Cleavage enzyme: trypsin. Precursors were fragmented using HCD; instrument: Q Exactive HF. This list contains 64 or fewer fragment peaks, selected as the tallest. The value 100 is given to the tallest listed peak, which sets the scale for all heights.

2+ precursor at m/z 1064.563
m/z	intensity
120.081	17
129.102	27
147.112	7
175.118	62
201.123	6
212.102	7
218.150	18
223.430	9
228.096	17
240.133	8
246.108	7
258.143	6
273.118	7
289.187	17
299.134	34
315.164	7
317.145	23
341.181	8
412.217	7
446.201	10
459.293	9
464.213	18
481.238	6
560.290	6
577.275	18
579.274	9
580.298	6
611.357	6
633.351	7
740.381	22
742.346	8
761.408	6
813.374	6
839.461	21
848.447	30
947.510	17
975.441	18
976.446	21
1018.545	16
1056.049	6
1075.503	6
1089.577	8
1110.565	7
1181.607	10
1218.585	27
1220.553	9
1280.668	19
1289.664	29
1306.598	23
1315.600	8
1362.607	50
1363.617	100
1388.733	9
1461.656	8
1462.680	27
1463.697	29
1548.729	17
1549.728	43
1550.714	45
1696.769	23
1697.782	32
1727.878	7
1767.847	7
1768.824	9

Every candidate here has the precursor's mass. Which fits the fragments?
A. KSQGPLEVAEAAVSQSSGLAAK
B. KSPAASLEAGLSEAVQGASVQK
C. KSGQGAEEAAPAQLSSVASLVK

Choose A, KSQGPLEVAEAAVSQSSGLAAK. b and y ions matched to peaks: 18 for A, 1 for B and 1 for C.

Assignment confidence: 99%
Fragment ions: 129.102 [y1-18] | 147.112 [y1] | 201.123 [y2-17] | 218.150 [y2] | 240.133 [internal AVS-18] | 258.143 [internal AVS] | 273.118 [internal SQG] | 289.187 [y3] | 315.164 [internal VSQ] | 459.293 [y5] | 481.238 [b5-17] | 611.357 [b6] | 633.351 [y7] | 740.381 [b7] | 761.408 [y8] | 839.461 [b8] | 848.447 [y9] | 947.510 [y10] | 1018.545 [y11] | 1056.049 [precursor-17^2] | 1089.577 [y12] | 1110.565 [b11] | 1181.607 [b12] | 1280.668 [b13] | 1289.664 [y14] | 1388.733 [y15] | 1727.878 [y18]